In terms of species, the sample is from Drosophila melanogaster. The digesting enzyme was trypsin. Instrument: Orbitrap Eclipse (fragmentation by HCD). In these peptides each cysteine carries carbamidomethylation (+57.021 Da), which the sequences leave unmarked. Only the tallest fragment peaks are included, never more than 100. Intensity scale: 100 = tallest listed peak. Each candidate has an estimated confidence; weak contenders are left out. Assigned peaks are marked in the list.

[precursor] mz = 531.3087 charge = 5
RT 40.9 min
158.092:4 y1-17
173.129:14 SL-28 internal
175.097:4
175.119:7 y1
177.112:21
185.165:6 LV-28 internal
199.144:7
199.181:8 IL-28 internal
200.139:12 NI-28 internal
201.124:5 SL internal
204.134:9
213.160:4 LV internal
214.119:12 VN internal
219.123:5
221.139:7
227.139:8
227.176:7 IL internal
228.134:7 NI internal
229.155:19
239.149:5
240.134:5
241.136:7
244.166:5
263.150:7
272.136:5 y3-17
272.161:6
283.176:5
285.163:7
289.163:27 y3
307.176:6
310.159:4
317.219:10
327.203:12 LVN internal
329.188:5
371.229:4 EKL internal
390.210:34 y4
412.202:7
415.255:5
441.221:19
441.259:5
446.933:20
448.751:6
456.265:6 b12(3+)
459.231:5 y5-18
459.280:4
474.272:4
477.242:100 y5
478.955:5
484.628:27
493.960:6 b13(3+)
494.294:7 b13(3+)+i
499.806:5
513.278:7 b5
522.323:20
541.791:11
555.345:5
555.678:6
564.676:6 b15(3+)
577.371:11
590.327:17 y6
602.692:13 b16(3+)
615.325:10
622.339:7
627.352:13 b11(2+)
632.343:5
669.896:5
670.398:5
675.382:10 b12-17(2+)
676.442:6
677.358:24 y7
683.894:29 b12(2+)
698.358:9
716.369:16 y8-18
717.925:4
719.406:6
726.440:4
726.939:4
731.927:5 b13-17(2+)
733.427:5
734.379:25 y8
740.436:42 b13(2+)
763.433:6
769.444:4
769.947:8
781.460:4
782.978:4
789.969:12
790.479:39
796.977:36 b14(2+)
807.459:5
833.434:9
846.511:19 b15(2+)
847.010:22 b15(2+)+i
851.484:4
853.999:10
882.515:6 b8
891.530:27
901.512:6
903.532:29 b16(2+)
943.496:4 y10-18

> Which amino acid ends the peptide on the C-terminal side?
Arginine, i.e. R.

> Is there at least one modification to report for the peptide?
Nope.

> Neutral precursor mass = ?
2651.507 Da, calculated as (m/z − 1.00728) × 5.

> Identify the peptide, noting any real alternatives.
GARVEKLQKNEILLVNIGSLSTGGR
Reliability: 0.99

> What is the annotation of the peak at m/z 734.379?
m/z 734.379 is assigned as y8, that is, the last 8 residues (GSLSTGGR), charge 1+.